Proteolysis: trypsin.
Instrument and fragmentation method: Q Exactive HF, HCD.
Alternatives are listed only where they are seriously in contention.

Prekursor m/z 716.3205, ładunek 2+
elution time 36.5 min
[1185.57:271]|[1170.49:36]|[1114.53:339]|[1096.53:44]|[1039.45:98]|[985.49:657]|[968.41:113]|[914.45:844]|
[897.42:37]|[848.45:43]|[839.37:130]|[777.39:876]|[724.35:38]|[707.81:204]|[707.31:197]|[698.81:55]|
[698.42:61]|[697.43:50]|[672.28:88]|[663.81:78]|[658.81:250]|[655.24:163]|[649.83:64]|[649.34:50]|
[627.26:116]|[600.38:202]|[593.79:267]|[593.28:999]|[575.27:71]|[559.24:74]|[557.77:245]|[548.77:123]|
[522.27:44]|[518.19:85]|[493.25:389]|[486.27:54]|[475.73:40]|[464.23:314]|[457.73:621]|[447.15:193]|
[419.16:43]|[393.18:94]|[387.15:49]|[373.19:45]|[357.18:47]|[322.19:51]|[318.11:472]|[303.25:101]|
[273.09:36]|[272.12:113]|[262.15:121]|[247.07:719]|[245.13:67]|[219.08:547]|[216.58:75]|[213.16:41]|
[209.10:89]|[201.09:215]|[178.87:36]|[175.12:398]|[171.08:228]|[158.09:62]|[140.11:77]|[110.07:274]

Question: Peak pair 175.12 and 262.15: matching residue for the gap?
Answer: With a residue mass of 87.03, serine (S) matches the gap of 87.03.

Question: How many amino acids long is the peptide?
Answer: It has 12 residues.

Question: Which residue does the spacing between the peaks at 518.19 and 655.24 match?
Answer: With a residue mass of 137.06, histidine (H) matches the gap of 137.05.

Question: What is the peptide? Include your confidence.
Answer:
1. DMAEAHK(+56.03)EAMSR (90%)

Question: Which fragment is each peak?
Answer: 175.12 y1 +R | 262.15 y2 +S | 464.23 y4 +AM | 777.39 y6 +K(+56.03)E | 914.45 y7 +H | 457.73 y7^2 | 985.49 y8 +A | 493.25 y8^2 | 1114.53 y9 +E | 557.77 y9^2 | 1185.57 y10 +A | 658.81 y11^2 +M | 247.07 b2 +DM | 318.11 b3 +A | 447.15 b4 +E | 518.19 b5 +A | 655.24 b6 +H | 839.37 b7 +K(+56.03) | 968.41 b8 +E | 1039.45 b9 +A | 1170.49 b10 +M | 158.09 y1-17 | 245.13 y2-17 | 897.42 y7-17 | 1096.53 y9-18 | 548.77 y9-18^2 | 219.08 a2 | 419.16 a4 | 627.26 a6 | 707.31 parent-18^2 | 707.81 parent-17^2 | 201.09 AE internal | 209.10 AH internal | 272.12 AEA internal | 322.19 HK(+56.03) internal | 522.27 EAHK(+56.03) internal | 110.07 immonium H

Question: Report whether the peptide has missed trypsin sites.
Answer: Count: 0.

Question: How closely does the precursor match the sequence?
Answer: The error is -1.2 ppm, given a calculated m/z of 716.3214.